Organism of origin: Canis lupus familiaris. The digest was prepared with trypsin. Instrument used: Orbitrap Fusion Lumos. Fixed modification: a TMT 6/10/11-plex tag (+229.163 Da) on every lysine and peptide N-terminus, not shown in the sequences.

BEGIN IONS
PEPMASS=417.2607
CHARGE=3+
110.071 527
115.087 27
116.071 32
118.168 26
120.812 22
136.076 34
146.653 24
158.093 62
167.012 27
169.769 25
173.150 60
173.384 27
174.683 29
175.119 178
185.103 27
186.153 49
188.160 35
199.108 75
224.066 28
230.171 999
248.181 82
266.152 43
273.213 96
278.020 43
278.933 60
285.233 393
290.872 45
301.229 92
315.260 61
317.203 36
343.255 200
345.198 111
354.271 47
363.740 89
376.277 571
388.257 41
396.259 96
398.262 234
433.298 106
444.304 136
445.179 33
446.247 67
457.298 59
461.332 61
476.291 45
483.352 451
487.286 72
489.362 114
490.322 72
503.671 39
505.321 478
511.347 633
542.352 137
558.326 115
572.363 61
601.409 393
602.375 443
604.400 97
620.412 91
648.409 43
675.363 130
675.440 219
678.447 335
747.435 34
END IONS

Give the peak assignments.
110.071 = imm(H); 230.171 = cleaved tag; 273.213 = a1; 376.277 = y1; 398.262 = b2; 483.352 = a3; 505.321 = y2; 511.347 = b3; 602.375 = y3; 620.412 = a4; 648.409 = b4

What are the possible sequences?
* APLHPEK | 90%

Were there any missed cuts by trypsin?
No, none.

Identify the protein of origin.
Mitochondrial disaggregase (CLPB, A0A8C0N1J9), residues 702 to 708 (other genes whose proteins hold it: 3).

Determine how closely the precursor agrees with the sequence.
Theoretical m/z 417.2605; mass error +0.5 ppm.

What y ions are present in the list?
y1, y2 and y3.